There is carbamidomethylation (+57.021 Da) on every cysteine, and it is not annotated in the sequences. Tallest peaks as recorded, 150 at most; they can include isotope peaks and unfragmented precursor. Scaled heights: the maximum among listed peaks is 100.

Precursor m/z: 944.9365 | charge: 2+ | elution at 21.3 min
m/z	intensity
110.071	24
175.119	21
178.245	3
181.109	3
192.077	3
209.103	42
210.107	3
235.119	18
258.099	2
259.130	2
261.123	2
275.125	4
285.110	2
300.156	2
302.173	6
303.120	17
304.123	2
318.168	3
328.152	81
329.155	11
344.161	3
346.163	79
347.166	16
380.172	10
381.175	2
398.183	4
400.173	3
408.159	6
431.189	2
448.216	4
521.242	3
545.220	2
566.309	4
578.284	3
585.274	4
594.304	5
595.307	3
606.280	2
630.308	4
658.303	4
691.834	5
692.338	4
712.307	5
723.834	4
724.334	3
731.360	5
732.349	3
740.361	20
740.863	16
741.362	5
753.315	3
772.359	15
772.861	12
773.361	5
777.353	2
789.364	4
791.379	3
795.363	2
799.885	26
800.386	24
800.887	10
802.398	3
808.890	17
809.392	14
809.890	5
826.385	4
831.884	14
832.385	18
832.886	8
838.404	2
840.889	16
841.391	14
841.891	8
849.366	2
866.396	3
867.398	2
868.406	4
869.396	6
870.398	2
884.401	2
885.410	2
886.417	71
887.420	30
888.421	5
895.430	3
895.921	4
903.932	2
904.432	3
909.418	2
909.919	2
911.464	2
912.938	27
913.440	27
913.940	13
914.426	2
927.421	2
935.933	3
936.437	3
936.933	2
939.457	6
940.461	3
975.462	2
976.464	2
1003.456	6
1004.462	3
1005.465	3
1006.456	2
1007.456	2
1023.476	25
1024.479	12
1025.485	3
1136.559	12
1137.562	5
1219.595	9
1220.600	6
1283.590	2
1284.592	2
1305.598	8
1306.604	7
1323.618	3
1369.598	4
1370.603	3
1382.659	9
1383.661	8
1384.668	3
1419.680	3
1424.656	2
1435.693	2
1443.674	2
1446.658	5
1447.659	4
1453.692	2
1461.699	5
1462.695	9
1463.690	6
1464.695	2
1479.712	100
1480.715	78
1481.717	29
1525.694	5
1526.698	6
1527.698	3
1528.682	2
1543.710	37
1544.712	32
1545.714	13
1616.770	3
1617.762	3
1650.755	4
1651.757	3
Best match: AHHPYM[Oxidation]IHPGFHTGDR
P(correct): 99%
Molecular formula: C84H117N27O22S; Calculated monoisotopic mass: 1887.8587 Da; Error: -0.1 ppm; Explained intensity: 84%; Bond coverage: 13 of 15; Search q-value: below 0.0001; Source protein: Uncharacterized protein (CUB97_08005, A0A2D3M5J7); Position in protein: 475-490; Precursor neutral mass: 1887.858 Da
Identified fragments:
y13-CH4SO	1479.712
b3-H2O	328.152
b3	346.163
y13-CH4SO 13C	1480.715
y8	886.417
b2	209.103
y13	1543.710
y13 13C	1544.712
y8 13C	887.420
y13-CH4SO 13C2	1481.717
precursor-CH4SO^2+	912.938
precursor-CH4SO^2+ 13C	913.440
y9	1023.476
Imm-H	110.071
y1	175.119
y13-CH4SO^2+	740.361
int HP	235.119
y14-H2O^2+ 13C	832.385
y14-CH4SO^2+	808.890
y13-CH4SO^2+ 13C	740.863
y14^2+	840.889
b3 13C	347.166
y13^2+	772.359
y14-H2O^2+	831.884
y14-CH4SO^2+ 13C	809.392
y14^2+ 13C	841.391
precursor-CH4SO^2+ 13C2	913.940
y13 13C2	1545.714
y13^2+ 13C	772.861
y10	1136.559
y9 13C	1024.479
y3-H2O	329.155
y12-CH4SO	1382.659
y11-CH4SO	1219.595
y12-CH4SO 13C	1383.661
y14^2+ 13C2	841.891
y14-H2O^2+ 13C2	832.886
y8-NH3	869.396
b8	1003.456
y13-NH3	1526.698
y11-CH4SO 13C	1220.600
b8-CH4SO	939.457
int PYM[Oxidation]	408.159
y13-H2O	1525.694
y10 13C	1137.562
y12-CH4SO^2+	691.834
y13-CH4SO^2+ 13C2	741.362
y14-CH4SO^2+ 13C2	809.890
y8 13C2	888.421
y13^2+ 13C2	773.361
y12	1446.658
int HH	275.125
int PYM[Oxidation]IH	658.303
y12 13C	1447.659
y5	585.274
y4	448.216
y12^2+	723.834
y12-CH4SO^2+ 13C	692.338
y8-H2O	868.406
b15-CH4SO	1650.755
y7	789.364
int HPY	398.183
b15-CH4SO 13C	1651.757
y12^2+ 13C	724.334
y13-NH3 13C	1527.698
int PYM[Oxidation]I	521.242
precursor-H2O^2+ 13C	936.437
b6	753.315
b7-CH4SO	802.398
b2 13C	210.107
precursor-H2O^2+	935.933
b8-CH4SO 13C	940.461
a5	578.284
b7	866.396
a2	181.109
y9 13C2	1025.485
a3	318.168
y12-CH4SO 13C2	1384.668
y14-CH4SO	1616.770
b8 13C	1004.462
b8 13C2	1005.465
y6	732.349
y14-CH4SO 13C	1617.762
y9-NH3	1006.456
precursor-H2O^2+ 13C2	936.933
y11 13C	1284.592
y9-NH3 13C	1007.456
a7	838.404
y11	1283.590
b7 13C	867.398
y4-NH3	431.189
b5	606.280
y15^2+	909.418
int HPYM[Oxidation]	545.220
a8 13C	976.464
y15^2+ 13C	909.919
y8-NH3 13C	870.398
int PY	261.123
a8	975.462

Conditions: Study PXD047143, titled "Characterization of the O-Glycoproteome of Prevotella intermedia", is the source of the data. Organism: Prevotella intermedia ATCC 25611 = DSM 20706. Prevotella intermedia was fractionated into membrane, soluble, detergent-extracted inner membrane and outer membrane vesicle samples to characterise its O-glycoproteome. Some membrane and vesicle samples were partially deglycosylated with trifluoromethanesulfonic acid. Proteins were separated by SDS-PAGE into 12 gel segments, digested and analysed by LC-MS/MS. Recorded for this sample: strain: ATCC 25611. Enzyme: trypsin. Run on Orbitrap Fusion Lumos.